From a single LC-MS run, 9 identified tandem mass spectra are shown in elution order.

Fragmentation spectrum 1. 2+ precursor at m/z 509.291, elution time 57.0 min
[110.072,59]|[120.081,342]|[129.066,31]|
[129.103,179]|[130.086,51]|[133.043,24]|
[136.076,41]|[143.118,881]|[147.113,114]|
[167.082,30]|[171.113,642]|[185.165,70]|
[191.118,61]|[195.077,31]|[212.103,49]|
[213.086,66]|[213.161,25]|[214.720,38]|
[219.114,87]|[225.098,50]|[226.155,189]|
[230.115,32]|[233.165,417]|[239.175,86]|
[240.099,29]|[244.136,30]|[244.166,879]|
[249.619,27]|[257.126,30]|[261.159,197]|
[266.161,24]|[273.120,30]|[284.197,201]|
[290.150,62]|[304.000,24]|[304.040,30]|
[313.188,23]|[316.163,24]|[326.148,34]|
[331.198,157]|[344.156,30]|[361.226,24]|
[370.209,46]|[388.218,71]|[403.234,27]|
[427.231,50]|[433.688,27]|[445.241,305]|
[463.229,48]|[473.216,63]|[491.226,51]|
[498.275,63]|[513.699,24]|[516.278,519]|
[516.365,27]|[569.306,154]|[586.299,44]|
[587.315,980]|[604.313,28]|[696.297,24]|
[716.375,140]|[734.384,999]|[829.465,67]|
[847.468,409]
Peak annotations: y(1) +K 147.11; y(2) +P 244.17; y(3) +S 331.20; y(4) +G 388.22; y(5) +G 445.24; y(6) +A 516.28; y(7) +A 587.32; y(8) +F 734.38; y(9) +I 847.47; b(2) +AV 171.11; b(3) +I 284.20; y(1)-H2O 129.10; y(1)-NH3 130.09; y(2)-H2O 226.16; y(3)-H2O 313.19; y(4)-H2O 370.21; y(5)-H2O 427.23; y(7)-H2O 569.31; y(8)-H2O 716.38; y(9)-H2O 829.47; a(2) 143.12; internal-AG 129.07; internal-VI-CO 185.17; internal-FA-CO 191.12; internal-VI 213.16; internal-FA 219.11; internal-IF-CO 233.17; internal-AAGG 257.13; internal-IF 261.16; internal-AGGS 273.12; internal-FAA 290.15; internal-IFAA 403.23; imm. F 120.08
Rank 1: AVIFAAGGSPK (high, 99%)
Mods: none; Calculated mass: 1016.5655 Da; Bond coverage: 9 of 10; Order not shown by the fragments: A1-V2

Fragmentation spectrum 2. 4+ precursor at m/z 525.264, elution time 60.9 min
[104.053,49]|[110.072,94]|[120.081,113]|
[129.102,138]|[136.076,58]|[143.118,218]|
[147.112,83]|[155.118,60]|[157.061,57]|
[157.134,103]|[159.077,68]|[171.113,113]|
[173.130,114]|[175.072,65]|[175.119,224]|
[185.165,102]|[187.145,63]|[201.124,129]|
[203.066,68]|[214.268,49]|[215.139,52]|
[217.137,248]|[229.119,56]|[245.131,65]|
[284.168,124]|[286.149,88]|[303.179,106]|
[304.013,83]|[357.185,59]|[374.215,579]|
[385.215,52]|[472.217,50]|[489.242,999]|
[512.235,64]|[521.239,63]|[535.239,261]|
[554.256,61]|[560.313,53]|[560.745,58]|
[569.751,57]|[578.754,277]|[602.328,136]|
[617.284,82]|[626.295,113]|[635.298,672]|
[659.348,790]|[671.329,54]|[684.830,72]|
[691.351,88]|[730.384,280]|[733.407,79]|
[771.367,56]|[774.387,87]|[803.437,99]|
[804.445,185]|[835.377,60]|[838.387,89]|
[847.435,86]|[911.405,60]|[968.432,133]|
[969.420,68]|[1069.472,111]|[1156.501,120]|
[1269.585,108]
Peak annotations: y(1) +R 175.12; y(2) +Q 303.18; y(3) +A 374.22; y(4) +D 489.24; y(5) +L 602.33; y(6) +G 659.35; y(7) +A 730.38; b(2) +IS 201.12; b(10)++ 521.24; b(12) +LD 1269.59; b(12)++ 635.30; b(13)++ +V 684.83; y(2)-NH3 286.15; y(3)-NH3 357.19; y(4)-NH3 472.22; b(8)-H2O 835.38; b(10)-H2O++ 512.24; b(12)-H2O++ 626.30; a(2) 173.13; internal-VA-CO 143.12; internal-TG 159.08; internal-VA 171.11; internal-TL-CO 187.15; internal-TL 215.14; internal-LD 229.12; imm. H 110.07; imm. Y 136.08
Rank 1: ISTGGYHHSTLDVAGLDAQR (high, 98%)
Mods: none; Calculated mass: 2097.0239 Da; Bond coverage: 10 of 19; Order not shown by the fragments: I1-S2, T3-T10, L11-D12

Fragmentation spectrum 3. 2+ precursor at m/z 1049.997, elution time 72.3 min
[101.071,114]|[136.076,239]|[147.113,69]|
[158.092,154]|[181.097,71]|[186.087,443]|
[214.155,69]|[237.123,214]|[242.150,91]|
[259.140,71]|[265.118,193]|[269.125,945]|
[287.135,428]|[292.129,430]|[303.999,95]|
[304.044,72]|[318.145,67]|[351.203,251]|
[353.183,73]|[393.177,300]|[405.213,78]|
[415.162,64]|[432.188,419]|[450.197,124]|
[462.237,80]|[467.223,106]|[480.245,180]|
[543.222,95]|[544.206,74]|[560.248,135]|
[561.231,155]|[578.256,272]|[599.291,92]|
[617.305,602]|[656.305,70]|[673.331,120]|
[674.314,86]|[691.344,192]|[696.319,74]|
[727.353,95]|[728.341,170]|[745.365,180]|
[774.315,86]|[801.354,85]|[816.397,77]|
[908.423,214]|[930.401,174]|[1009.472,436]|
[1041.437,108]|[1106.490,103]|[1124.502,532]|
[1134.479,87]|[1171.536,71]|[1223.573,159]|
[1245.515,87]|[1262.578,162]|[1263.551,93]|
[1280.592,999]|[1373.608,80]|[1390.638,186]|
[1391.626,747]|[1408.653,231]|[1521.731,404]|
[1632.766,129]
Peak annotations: y(1) +K 147.11; y(3) +GF 351.20; y(4) +E 480.25; y(5) +H 617.31; y(6) +Q 745.37; y(7) +Y 908.42; y(8) +T 1009.47; y(9) +D 1124.50; y(10) +V 1223.57; y(11) +G 1280.59; y(12) +Q 1408.65; y(13) +I 1521.73; b(2) +NA 186.09; b(3) +T 287.14; b(4) +Y 450.20; b(5) +Q 578.26; b(6) +I 691.34; y(4)-H2O 462.24; y(5)-H2O 599.29; y(6)-H2O 727.35; y(6)-NH3 728.34; y(9)-H2O 1106.49; y(11)-H2O 1262.58; y(11)-NH3 1263.55; y(12)-H2O 1390.64; y(12)-NH3 1391.63; y(12)-NH3++ 696.32; y(14)-NH3 1632.77; y(14)-H2O++ 816.40; b(3)-H2O 269.13; b(4)-H2O 432.19; b(5)-H2O 560.25; b(5)-NH3 561.23; b(6)-H2O 673.33; b(6)-NH3 674.31; a(2) 158.09; a(3) 259.14; internal-QI-CO 214.16; internal-TY-CO 237.12; internal-QI 242.15; internal-TY 265.12; internal-YQ 292.13; internal-TYQ 393.18; internal-YQI 405.21; imm. Q 101.07; imm. Y 136.08
Rank 1: NATYQIQGVDTYQHEGFK (high, 99%)
Mods: none; Calculated mass: 2097.9756 Da; Bond coverage: 15 of 17; Order not shown by the fragments: N1-A2, G16-F17

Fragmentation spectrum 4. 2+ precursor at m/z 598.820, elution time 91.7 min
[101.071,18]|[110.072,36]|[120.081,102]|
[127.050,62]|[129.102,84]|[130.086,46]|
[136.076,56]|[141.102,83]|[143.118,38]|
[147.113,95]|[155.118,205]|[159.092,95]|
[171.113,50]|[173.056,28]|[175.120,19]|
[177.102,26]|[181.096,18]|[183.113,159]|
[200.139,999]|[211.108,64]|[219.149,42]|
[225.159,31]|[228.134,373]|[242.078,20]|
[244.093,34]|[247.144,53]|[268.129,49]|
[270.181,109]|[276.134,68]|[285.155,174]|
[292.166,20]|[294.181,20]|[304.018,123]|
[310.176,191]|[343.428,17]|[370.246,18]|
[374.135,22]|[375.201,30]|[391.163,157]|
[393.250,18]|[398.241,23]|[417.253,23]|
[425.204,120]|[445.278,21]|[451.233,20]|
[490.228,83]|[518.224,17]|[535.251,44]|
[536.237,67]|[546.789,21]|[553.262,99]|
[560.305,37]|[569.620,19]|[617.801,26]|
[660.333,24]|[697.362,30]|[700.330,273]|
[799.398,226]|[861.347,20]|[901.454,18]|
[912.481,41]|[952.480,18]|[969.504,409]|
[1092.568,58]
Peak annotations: y(1) +K 147.11; y(2) +Y 310.18; y(3) +D 425.20; y(4) +Q 553.26; y(5) +F 700.33; y(6) +V 799.40; y(7) +I 912.48; y(8) +G 969.50; b(2) +NI 228.13; b(3) +G 285.16; b(4) +I 398.24; y(1)-H2O 129.10; y(1)-NH3 130.09; y(2)-H2O 292.17; y(4)-H2O 535.25; y(4)-NH3 536.24; y(8)-NH3 952.48; b(2)-NH3 211.11; b(3)-NH3 268.13; a(2) 200.14; a(4) 370.25; internal-IG-CO 143.12; internal-IG 171.11; internal-VF-CO 219.15; internal-QD 244.09; internal-VF 247.14; internal-GIV 270.18; internal-FQ 276.13; internal-VFQ 375.20; internal-FQD 391.16; internal-VFQD 490.23; imm. Q 101.07; imm. F 120.08; imm. Y 136.08
Rank 1: NIGIVFQDYK (high, 99%)
Mods: none; Calculated mass: 1195.6237 Da; Bond coverage: 8 of 9; Order not shown by the fragments: N1-I2

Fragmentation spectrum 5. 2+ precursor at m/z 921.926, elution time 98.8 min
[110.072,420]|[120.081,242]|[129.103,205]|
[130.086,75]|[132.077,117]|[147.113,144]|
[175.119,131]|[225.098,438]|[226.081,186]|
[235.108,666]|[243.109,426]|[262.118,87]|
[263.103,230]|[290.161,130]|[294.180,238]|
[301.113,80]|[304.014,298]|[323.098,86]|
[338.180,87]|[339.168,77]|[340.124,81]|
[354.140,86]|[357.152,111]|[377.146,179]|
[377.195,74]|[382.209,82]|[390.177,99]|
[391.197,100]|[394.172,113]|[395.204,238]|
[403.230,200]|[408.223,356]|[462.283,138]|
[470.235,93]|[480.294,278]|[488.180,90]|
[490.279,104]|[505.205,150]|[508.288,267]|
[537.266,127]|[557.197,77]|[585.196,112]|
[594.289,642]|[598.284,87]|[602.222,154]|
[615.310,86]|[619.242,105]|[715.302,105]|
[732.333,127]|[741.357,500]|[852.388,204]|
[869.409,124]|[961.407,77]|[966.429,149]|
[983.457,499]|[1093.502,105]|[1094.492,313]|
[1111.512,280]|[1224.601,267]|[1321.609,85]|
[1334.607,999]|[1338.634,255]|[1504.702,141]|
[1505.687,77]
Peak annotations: y(1) +K 147.11; y(2) +F 294.18; y(3) +N 408.22; y(4) +E 537.27; y(5) +G 594.29; y(6) +F 741.36; y(7) +Q 869.41; y(8) +N 983.46; y(9) +Q 1111.51; y(10) +L 1224.60; y(11) +N 1338.63; b(2) +DF 263.10; b(3) +N 377.15; b(4) +Q 505.21; b(5) +N 619.24; b(6) +L 732.33; y(1)-H2O 129.10; y(1)-NH3 130.09; y(3)-NH3 391.20; y(7)-NH3 852.39; y(8)-NH3 966.43; y(9)-H2O 1093.50; y(9)-NH3 1094.49; y(11)-NH3 1321.61; b(4)-NH3 488.18; b(5)-NH3 602.22; b(6)-NH3 715.30; a(2) 235.11; internal-NQ 243.11; internal-FN 262.12; internal-GEN 301.11; internal-NQN 357.15; internal-FNQ 390.18; internal-NQNL 470.24; imm. F 120.08
Rank 1: DFNQNLQNQFGENFK (high, 99%)
Mods: none; Calculated mass: 1841.8333 Da; Bond coverage: 13 of 14; Order not shown by the fragments: D1-F2

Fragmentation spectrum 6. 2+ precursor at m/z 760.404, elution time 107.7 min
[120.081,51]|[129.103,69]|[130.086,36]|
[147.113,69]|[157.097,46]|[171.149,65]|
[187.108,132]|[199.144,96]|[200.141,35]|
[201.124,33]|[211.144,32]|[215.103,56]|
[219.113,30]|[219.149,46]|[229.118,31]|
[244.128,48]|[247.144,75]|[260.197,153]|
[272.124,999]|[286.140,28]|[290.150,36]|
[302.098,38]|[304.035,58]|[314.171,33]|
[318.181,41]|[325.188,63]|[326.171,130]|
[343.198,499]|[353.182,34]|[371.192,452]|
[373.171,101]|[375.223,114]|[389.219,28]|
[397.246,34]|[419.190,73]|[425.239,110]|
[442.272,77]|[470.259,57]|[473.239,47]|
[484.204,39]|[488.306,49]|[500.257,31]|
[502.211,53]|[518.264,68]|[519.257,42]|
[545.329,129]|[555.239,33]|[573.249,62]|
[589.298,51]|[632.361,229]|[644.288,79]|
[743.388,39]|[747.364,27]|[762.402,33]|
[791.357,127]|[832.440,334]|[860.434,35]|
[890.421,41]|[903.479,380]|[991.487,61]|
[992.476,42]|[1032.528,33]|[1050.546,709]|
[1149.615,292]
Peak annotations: y(1) +K 147.11; y(2) +I 260.20; y(3) +D 375.22; y(4) +L 488.31; y(5) +G 545.33; y(6) +S 632.36; y(8) +AE 832.44; y(9) +A 903.48; y(10) +F 1050.55; y(11) +V 1149.62; b(2) +VG 157.10; b(3) +D 272.12; b(4) +V 371.19; b(5) +V 470.26; y(1)-NH3 130.09; y(7)-H2O 743.39; y(10)-H2O 1032.53; b(4)-H2O 353.18; a(2) 129.10; a(3) 244.13; a(4) 343.20; internal-VV-CO 171.15; internal-DV-CO 187.11; internal-VV 199.14; internal-LD-CO 201.12; internal-DV 215.10; internal-FA 219.11; internal-VF-CO 219.15; internal-LD 229.12; internal-VF 247.14; internal-GLD 286.14; internal-FAA 290.15; internal-DVV 314.17; internal-VFA 318.18; internal-SGLD 373.17; internal-VFAA 389.22; internal-FAAE 419.19; imm. F 120.08
Rank 1: VGDVVFAAESGLDIK (high, 99%)
Mods: none; Calculated mass: 1518.7930 Da; Bond coverage: 12 of 14; Order not shown by the fragments: V1-G2, A8-E9

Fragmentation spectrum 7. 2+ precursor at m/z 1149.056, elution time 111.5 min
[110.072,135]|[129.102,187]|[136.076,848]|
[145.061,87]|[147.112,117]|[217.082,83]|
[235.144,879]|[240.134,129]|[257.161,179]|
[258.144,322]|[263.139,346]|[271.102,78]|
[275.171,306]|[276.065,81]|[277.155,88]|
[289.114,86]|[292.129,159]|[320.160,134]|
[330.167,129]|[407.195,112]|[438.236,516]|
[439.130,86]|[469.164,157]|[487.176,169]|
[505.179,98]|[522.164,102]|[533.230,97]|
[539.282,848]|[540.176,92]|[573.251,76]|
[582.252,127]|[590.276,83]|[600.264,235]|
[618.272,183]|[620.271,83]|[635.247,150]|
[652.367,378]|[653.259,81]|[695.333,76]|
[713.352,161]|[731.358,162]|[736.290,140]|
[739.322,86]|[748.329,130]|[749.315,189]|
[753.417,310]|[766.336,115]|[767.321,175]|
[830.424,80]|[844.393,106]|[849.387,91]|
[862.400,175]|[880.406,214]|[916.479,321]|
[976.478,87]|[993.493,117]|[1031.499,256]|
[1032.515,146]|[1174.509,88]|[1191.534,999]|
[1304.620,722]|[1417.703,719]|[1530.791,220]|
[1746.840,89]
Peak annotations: y(1) +K 147.11; y(2) +Q 275.17; y(3) +Y 438.24; y(4) +T 539.28; y(5) +L 652.37; y(6) +T 753.42; y(7) +Y 916.48; y(8) +D 1031.50; y(9) +C[+57.0215] 1191.53; y(10) +I 1304.62; y(11) +L 1417.70; y(12) +I 1530.79; y(13)++ +E 830.42; y(14) +S 1746.84; b(2) +YV 263.14; b(3) +G 320.16; b(4) +S 407.20; b(8) 767.32; b(9) +I 880.41; b(10) +L 993.49; y(1)-H2O 129.10; y(2)-H2O 257.16; y(2)-NH3 258.14; y(9)-NH3 1174.51; b(6)-H2O 533.23; b(7)-H2O 620.27; b(8)-H2O 749.32; b(9)-H2O 862.40; a(2) 235.14; a(8) 739.32; internal-GS 145.06; internal-SE 217.08; internal-C[+57.0215]D 276.07; internal-GSGS 289.11; internal-YQ 292.13; internal-SEI 330.17; internal-C[+57.0215]DY 439.13; internal-C[+57.0215]DYT 540.18; imm. Y 136.08
Rank 1: YVGSGSSEILIC[+57.0215]DYTLTYQK (high, 99%)
Mods: carbamidomethylation on C12; Calculated mass: 2296.0933 Da; Bond coverage: 17 of 19; Order not shown by the fragments: Y1-V2, G5-S6

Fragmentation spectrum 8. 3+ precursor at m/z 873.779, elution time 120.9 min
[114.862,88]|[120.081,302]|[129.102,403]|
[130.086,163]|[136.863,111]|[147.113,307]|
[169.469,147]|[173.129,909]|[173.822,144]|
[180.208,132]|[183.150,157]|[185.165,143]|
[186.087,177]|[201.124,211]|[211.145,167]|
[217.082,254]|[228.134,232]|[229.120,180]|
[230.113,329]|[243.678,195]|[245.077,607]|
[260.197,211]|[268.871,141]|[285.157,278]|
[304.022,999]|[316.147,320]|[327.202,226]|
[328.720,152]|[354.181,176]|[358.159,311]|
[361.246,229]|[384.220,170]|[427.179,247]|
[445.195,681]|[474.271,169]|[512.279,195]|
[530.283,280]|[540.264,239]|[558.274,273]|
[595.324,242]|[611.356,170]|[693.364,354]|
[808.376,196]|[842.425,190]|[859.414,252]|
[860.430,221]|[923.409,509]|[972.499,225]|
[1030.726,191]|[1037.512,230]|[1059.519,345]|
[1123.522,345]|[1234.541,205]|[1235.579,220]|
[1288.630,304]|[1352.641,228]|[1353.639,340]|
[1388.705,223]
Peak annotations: y(1) +K 147.11; y(2) +I 260.20; y(3) +T 361.25; y(6) +M[+15.9949]GQ 693.36; y(7) +D 808.38; y(8) +D 923.41; y(10) +SI 1123.52; y(12) +TQ 1352.64; b(2) +SL 201.12; b(3) +D 316.15; b(4) +E 445.20; b(5) +I 558.27; b(8) +VAN 842.43; y(1)-H2O 129.10; y(1)-NH3 130.09; y(8)-CH4SO 859.41; y(9)-CH4SO 972.50; y(11)-NH3 1234.54; y(12)-CH4SO 1288.63; b(4)-H2O 427.18; b(5)-H2O 540.26; b(10)-H2O 1037.51; a(2) 173.13; a(5) 530.28; internal-VAN 285.16; internal-VNL 327.20; internal-LDE 358.16; y(12) iso1 1353.64
Rank 1: SLDEIVANVNLVTQSIDDM[+15.9949]GQTIK (high, 99%)
Mods: oxidation on M19; Calculated mass: 2618.3109 Da; Bond coverage: 13 of 23; Order not shown by the fragments: S1-L2, V6-N8, V9-V12, T13-Q14, S15-I16, M19-Q21

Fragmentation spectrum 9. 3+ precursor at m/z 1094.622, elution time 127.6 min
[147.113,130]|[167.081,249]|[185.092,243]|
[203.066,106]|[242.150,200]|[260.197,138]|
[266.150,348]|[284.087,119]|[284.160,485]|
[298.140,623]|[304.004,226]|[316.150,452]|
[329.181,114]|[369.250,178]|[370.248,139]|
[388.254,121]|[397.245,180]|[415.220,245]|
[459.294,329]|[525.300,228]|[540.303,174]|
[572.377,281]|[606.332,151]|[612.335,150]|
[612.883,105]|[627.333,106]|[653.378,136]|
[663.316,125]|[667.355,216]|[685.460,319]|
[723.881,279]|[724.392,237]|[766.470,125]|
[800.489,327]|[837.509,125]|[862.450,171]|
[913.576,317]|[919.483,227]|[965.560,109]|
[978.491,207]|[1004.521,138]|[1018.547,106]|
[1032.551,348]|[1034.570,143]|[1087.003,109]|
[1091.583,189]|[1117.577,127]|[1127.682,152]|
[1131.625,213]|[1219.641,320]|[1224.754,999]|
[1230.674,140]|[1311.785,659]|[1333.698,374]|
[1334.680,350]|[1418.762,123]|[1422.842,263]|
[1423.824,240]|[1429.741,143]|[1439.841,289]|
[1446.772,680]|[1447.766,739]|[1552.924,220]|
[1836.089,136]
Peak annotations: y(1) +K 147.11; y(2) +I 260.20; y(3) +Q 388.25; y(4) +A 459.29; y(5) +L 572.38; y(6) +L 685.46; y(7) +D 800.49; y(8) +L 913.58; y(10) +TL 1127.68; y(11) +P 1224.75; y(11)++ 612.88; y(12) +S 1311.79; y(13) +Q 1439.84; y(14) +I 1552.92; y(17) +PSV 1836.09; b(2) +DS 203.07; b(3) +I 316.15; b(4) +V 415.22; b(9) 978.49; b(10) +I 1091.58; b(11) +Q 1219.64; b(12) +N 1333.70; b(12)++ 667.36; b(13) +L 1446.77; b(13)++ 723.88; y(13)-NH3 1422.84; b(3)-H2O 298.14; b(13)-NH3 1429.74; internal-PS-H2O 167.08; internal-PS 185.09; internal-IQ 242.15; internal-PSV-H2O 266.15; internal-PSV 284.16; internal-IQS 329.18; internal-LPSV 397.25; internal-PSVIQ 525.30; internal-PTLLD 540.30; internal-PSVIQS 612.34; b(13) iso1 1447.77
Rank 1: DSIVGIQQHIQNLPSVIQSPTLLDLLAQIK (high, 99%)
Mods: none; Calculated mass: 3280.8395 Da; Bond coverage: 21 of 29; Order not shown by the fragments: D1-S2, G5-H9, P14-V16, T21-L22

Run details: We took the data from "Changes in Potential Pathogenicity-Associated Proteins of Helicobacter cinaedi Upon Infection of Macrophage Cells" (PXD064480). Species sampled: Helicobacter cinaedi CCUG 18818 = ATCC BAA-847. Proteome of Helicobacter cinaedi strain BAA-847 was profiled under standard culture conditions and after 24 h infection of M1-type macrophages derived from donor blood, to find proteins linked to pathogenicity and foam cell formation. Sample conditions: strain: ATCC BAA-847. Proteolytic enzyme: trypsin. The mass spectrometer used for acquisition was Q Exactive HF.